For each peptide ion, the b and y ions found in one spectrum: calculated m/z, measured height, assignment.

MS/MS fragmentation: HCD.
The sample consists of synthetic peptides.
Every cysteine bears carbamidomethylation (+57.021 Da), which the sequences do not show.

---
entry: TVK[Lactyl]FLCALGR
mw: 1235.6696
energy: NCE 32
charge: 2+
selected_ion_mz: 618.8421
mz: [175.119, 201.123, 232.140, 345.224, 401.239, 416.262, 418.726, 548.308, 836.445, 1062.565]
abundance: [0.751, 0.893, 0.914, 0.170, 1.000, 0.651, 0.084, 0.214, 0.050, 0.015]
label: ["y1", "b2", "y2", "y3", "b3", "y4", "y7^2", "b4", "y7", "b9"]

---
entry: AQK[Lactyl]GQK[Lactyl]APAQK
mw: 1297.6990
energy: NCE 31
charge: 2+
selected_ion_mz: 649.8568
mz: [147.113, 200.103, 275.171, 346.208, 393.211, 400.219, 421.740, 443.261, 450.251, 457.241, 477.256, 514.298, 550.309, 585.299, 714.414, 785.415, 842.473, 856.452, 899.495, 953.505, 1024.542, 1099.611]
abundance: [0.220, 0.370, 0.171, 0.096, 0.011, 0.318, 0.001, 1.000, 0.027, 0.134, 0.005, 0.366, 0.148, 0.439, 0.231, 0.048, 0.082, 0.054, 0.524, 0.027, 0.004, 0.360]
label: ["y1", "b2", "y2", "y3", "b6^2", "b3", "y7^2", "y4", "y8^2", "b4", "b8^2", "y5", "y9^2", "b5", "y6", "b6", "y7", "b7", "y8", "b8", "b9", "y9"]

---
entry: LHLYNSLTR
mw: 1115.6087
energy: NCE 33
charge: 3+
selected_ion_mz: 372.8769
mz: [138.587, 175.119, 251.150, 264.152, 276.167, 321.174, 364.234, 389.251, 476.283, 527.298, 590.326, 641.341, 728.373]
abundance: [0.009, 0.392, 0.889, 0.033, 1.000, 0.007, 0.607, 0.241, 0.179, 0.112, 0.015, 0.030, 0.015]
label: ["y2^2", "y1", "b2", "b4^2", "y2", "b5^2", "b3", "y3", "y4", "b4", "y5", "b5", "b6"]

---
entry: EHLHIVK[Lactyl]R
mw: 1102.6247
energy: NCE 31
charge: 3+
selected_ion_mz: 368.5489
mz: [175.119, 188.121, 237.655, 259.130, 267.109, 294.197, 315.672, 362.727, 365.206, 375.235, 380.193, 419.269, 474.303, 487.798, 517.252, 587.388, 630.336, 724.446, 837.531]
abundance: [0.264, 0.004, 0.049, 0.029, 0.131, 0.121, 0.010, 0.277, 0.009, 0.583, 0.095, 0.260, 1.000, 0.088, 0.164, 0.537, 0.014, 0.057, 0.004]
label: ["y1", "y2^2", "y3^2", "b4^2", "b2", "y4^2", "b5^2", "y5^2", "b6^2", "y2", "b3", "y6^2", "y3", "y7^2", "b4", "y4", "b5", "y5", "y6"]

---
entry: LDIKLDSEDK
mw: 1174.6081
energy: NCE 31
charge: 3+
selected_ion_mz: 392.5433
mz: [147.113, 229.118, 262.140, 297.124, 349.708, 353.666, 391.182, 393.224, 417.714, 457.745, 470.297, 474.256, 478.214, 531.769, 583.381, 593.241, 698.408, 706.325, 834.420, 947.504]
abundance: [0.287, 0.206, 0.227, 0.002, 0.005, 0.002, 0.026, 1.000, 0.412, 0.003, 0.070, 0.310, 0.151, 0.407, 0.002, 0.198, 0.003, 0.535, 0.271, 0.001]
label: ["y1", "b2", "y2", "y5^2", "b6^2", "y6^2", "y3", "b7^2", "y7^2", "b8^2", "b4", "y8^2", "y4", "y9^2", "b5", "y5", "b6", "y6", "y7", "y8"]

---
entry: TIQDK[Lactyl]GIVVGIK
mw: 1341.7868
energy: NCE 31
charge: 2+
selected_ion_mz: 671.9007
mz: [147.113, 215.139, 260.197, 317.218, 343.198, 343.234, 416.287, 443.292, 458.225, 515.355, 564.835, 621.377, 628.439, 658.341, 685.461, 885.577, 1000.604]
abundance: [1.000, 0.369, 0.101, 0.396, 0.227, 0.020, 0.129, 0.089, 0.132, 0.181, 0.039, 0.020, 0.070, 0.047, 0.203, 0.025, 0.065]
label: ["y1", "b2", "y2", "y3", "b3", "y7^2", "y4", "y8^2", "b4", "y5", "y10^2", "y11^2", "y6", "b5", "y7", "y8", "y9"]

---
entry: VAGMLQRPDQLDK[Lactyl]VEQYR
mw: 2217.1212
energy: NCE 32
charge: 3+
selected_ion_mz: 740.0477
mz: [171.113, 175.119, 228.134, 338.182, 347.680, 359.175, 378.713, 427.239, 447.738, 466.241, 472.259, 484.753, 505.251, 548.782, 561.793, 595.283, 605.324, 662.838, 694.352, 731.862, 756.419, 762.896, 809.913, 873.942, 894.468, 930.484, 968.498, 996.004, 1009.495, 1022.512, 1024.515, 1060.034, 1096.557, 1122.579, 1209.641, 1250.638, 1324.668, 1462.717, 1524.784, 1746.877]
abundance: [0.616, 0.171, 0.471, 0.050, 0.002, 0.053, 0.004, 0.034, 0.038, 0.119, 0.021, 0.004, 0.014, 0.023, 0.013, 0.320, 0.012, 0.005, 0.254, 0.067, 0.037, 0.018, 0.158, 0.247, 0.302, 0.447, 0.018, 0.143, 0.344, 0.007, 1.000, 0.564, 0.053, 0.078, 0.009, 0.091, 0.037, 0.035, 0.008, 0.003]
label: ["b2", "y1", "b3", "y2", "y5^2", "b4", "b7^2", "b8^2", "y6^2", "y3", "b5", "b9^2", "y7^2", "b10^2", "y8^2", "y4", "b11^2", "b12^2", "y5", "y11^2", "b7", "b13^2", "y12^2", "y13^2", "y6", "y14^2", "b9", "y15^2", "y7", "b17^2", "y16^2", "y17^2", "b10", "y8", "b11", "y9", "b12", "y11", "b13", "y13"]

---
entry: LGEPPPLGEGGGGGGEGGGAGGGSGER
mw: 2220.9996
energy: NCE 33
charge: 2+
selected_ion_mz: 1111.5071
mz: [171.113, 175.119, 397.208, 591.314, 619.279, 861.381, 864.880, 913.407, 961.933, 1047.445, 1218.509, 1275.531, 1332.552, 1461.595, 1518.616, 1728.753, 1825.806]
abundance: [0.027, 0.078, 0.038, 0.050, 0.044, 0.077, 0.127, 0.766, 1.000, 0.071, 0.050, 0.062, 0.177, 0.044, 0.141, 0.152, 0.104]
label: ["b2", "y1", "b4", "b6", "y7", "y11", "y22^2", "y23^2", "y24^2", "y13", "y16", "y17", "y18", "y19", "y20", "y22", "y23"]

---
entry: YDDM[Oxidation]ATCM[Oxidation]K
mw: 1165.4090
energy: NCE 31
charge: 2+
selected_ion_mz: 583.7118
mz: [147.113, 279.098, 294.148, 394.124, 541.160, 612.197, 713.245, 773.299]
abundance: [0.822, 0.531, 0.436, 1.000, 0.140, 0.096, 0.037, 0.034]
label: ["y1", "b2", "y2", "b3", "b4", "b5", "b6", "y6"]

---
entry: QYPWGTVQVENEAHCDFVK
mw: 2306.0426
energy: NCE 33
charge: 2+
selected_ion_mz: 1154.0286
mz: [147.113, 246.181, 393.250, 508.277, 624.769, 668.307, 805.366, 876.403, 1005.446, 1008.468, 1119.489, 1248.531, 1347.600, 1475.658, 1574.727, 1675.774, 1732.796]
abundance: [0.463, 0.311, 0.219, 0.242, 0.134, 0.647, 0.669, 0.632, 0.166, 0.162, 0.637, 1.000, 0.843, 0.515, 0.302, 0.172, 0.271]
label: ["y1", "y2", "y3", "y4", "y10^2", "y5", "y6", "y7", "y8", "y17^2", "y9", "y10", "y11", "y12", "y13", "y14", "y15"]

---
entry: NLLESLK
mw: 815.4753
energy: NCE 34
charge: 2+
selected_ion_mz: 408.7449
mz: [147.113, 228.134, 260.197, 341.218, 347.229, 476.271, 589.356, 702.440]
abundance: [0.776, 0.167, 0.370, 0.050, 0.799, 0.673, 1.000, 0.103]
label: ["y1", "b2", "y2", "b3", "y3", "y4", "y5", "y6"]

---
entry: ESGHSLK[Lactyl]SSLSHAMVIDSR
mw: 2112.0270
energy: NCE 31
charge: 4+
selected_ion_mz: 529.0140
mz: [175.119, 217.082, 245.635, 262.151, 271.136, 274.103, 295.169, 339.171, 377.178, 396.208, 406.201, 464.737, 465.228, 490.262, 493.233, 498.194, 508.253, 564.795, 589.330, 608.311, 651.827, 661.820, 662.002, 697.339, 720.371, 751.885, 762.859, 791.408, 811.394, 851.943, 898.427, 928.467, 1015.499, 1098.543, 1128.583]
abundance: [0.280, 0.015, 0.069, 1.000, 0.014, 0.060, 0.018, 0.022, 0.195, 0.007, 0.007, 0.110, 0.093, 0.243, 0.049, 0.030, 0.150, 0.169, 0.107, 0.278, 0.623, 0.017, 0.009, 0.036, 0.196, 0.041, 0.011, 0.312, 0.014, 0.016, 0.026, 0.031, 0.082, 0.006, 0.018]
label: ["y1", "b2", "y4^2", "y2", "b7^3", "b3", "y5^2", "y9^3", "y3", "y7^2", "b7^2", "y8^2", "b13^3", "y4", "b9^2", "b5", "y9^2", "y10^2", "y5", "y11^2", "y12^2", "b12^2", "y18^3", "b13^2", "y6", "y13^2", "b14^2", "y7", "b7", "y15^2", "b8", "y8", "y9", "b10", "y10"]